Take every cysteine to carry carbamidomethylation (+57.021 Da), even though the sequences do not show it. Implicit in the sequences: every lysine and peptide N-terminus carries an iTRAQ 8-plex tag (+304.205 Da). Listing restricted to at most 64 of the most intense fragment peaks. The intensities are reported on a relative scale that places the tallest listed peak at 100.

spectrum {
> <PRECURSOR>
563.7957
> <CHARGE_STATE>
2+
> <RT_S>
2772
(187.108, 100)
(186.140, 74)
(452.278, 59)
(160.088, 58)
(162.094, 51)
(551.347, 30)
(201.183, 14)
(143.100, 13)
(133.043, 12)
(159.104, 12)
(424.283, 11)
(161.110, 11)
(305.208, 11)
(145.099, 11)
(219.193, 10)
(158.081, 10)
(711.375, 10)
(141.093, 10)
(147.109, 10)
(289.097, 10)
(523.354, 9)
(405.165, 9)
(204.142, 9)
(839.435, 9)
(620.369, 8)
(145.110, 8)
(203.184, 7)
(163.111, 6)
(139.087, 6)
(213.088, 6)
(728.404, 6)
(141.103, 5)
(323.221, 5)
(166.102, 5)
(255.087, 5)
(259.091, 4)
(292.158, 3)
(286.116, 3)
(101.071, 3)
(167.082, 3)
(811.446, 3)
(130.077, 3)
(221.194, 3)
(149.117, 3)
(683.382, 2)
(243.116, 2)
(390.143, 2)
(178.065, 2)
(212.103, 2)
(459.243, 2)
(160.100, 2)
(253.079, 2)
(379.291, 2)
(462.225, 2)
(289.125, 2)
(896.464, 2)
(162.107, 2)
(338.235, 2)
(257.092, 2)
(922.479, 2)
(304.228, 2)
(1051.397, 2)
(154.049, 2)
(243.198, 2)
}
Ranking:
- FVCQTPA, probability 0.90
Mods: only the fixed ones
Calculated mass: 1125.5795 Da
Backbone bonds with an ion: 5 of 6
Protein: Collagen alpha-1(XIV) chain (COL14A1, Q05707)
Location: 149-155
Fragment annotation: 187.108 = y2, 452.278 = b1, 551.347 = b2, 711.375 = b3, 839.435 = b4, 922.479 = b5-H2O, 424.283 = a1, 523.354 = a2, 683.382 = a3, 390.143 = int. CQT, 101.071 = immonium Q, 133.043 = immonium C(cam)

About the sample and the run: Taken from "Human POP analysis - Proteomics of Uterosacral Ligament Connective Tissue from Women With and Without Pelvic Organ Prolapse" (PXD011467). The analysed material came from Homo sapiens. The study looks for proteins that differ in uterosacral ligament connective tissue between women with pelvic organ prolapse and control women. Tissue from four prolapse patients and four controls was labelled with iTRAQ, and the labelled samples were pooled and analysed together; candidates were checked by western blot. Conditions of this sample: material: uterosacral ligament connective tissue. The peptides result from digestion with trypsin. Acquisition was done on Q Exactive.